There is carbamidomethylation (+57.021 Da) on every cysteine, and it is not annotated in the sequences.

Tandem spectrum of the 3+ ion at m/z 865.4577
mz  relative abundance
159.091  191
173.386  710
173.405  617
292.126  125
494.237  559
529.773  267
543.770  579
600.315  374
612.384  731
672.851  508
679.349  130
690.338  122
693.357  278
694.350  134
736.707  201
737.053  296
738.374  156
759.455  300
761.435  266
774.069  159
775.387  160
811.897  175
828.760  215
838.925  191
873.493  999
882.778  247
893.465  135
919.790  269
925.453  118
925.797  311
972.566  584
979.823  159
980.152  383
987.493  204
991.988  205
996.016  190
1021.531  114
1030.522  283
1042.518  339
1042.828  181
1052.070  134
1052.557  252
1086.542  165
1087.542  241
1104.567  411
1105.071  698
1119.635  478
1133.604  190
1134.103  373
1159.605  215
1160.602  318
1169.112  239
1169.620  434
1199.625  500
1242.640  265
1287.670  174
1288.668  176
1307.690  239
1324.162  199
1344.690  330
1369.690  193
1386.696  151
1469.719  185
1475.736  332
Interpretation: ASVAYLRPETAQGMFVNFPLVQR
Match confidence: 99%
Runners-up: none
Elemental formula: C118H184N32O32S
Theoretical neutral mass: 2593.3475 Da
Precursor error: +1.4 ppm
Bonds covered: 12 of 22
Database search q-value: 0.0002
Source protein: Glycine--tRNA ligase (glyQS, A0A0D8FUN0)
Position in protein: 137-159
Organism: Ferrimicrobium acidiphilum
Cleavage: one end was not made by the enzyme
Order taken from the database: A1-V3, L6-R7, P8-A11, P19-R23
Identified fragments:
y7	873.49
y5	612.38
y8	972.57
b13++	672.85
y9	1119.64
y20++ isotope	1169.62
y19++ isotope	1134.10
b14	1475.74
b13	1344.69
y20-NH3++	1160.60
y6	759.46
b7	761.44
y11	1307.69
y20++	1169.11
b11	1159.61
b18++	991.99
y19++	1133.60
b12 isotope	1288.67
b15++	811.90
b12	1287.67
b14++	738.37
y18++	1052.07

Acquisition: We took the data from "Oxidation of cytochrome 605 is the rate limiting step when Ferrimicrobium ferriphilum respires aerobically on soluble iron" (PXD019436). Organism(s): Ferrimicrobium acidiphilum DSM 19497. Cells lysed in 1% SDS with sonication, reduced with TCEP, alkylated with iodoacetamide, chloroform-methanol precipitated, trypsin digested, SepPak cleaned, basic reverse phase fractionated into 12 fractions; nano C18 LC on Orbitrap Fusion, DDA HCD. Recorded for this sample: run type: fraction series; strain: DSM 19497; material: cells; fraction: basic reverse phase fraction 05. Protease used: trypsin. Spectra were recorded on Orbitrap Fusion using HCD fragmentation.